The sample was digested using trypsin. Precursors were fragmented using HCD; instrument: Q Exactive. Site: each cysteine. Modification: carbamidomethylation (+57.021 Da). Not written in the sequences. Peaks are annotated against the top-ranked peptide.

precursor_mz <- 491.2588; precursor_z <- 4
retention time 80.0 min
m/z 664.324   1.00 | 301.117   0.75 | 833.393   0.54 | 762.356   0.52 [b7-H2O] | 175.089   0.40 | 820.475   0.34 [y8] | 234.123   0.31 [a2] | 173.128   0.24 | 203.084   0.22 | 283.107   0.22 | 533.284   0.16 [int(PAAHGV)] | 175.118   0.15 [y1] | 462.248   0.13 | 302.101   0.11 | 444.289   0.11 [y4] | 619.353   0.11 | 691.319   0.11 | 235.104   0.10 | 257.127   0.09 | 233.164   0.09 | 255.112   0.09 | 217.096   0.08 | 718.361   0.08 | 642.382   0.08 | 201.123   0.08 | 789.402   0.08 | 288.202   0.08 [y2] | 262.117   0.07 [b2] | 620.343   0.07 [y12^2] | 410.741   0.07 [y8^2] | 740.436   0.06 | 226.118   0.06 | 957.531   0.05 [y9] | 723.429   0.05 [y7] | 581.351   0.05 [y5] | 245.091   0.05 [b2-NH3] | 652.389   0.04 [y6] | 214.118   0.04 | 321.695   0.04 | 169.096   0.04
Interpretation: NFTVNFGPQHPAAHGVLR (very high)
Formula: C89H132N28O23
Bonds covered: 10 of 17
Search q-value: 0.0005
Residues the ladder does not order: N1-F2, T3-F6, G7-Q9, G15-V16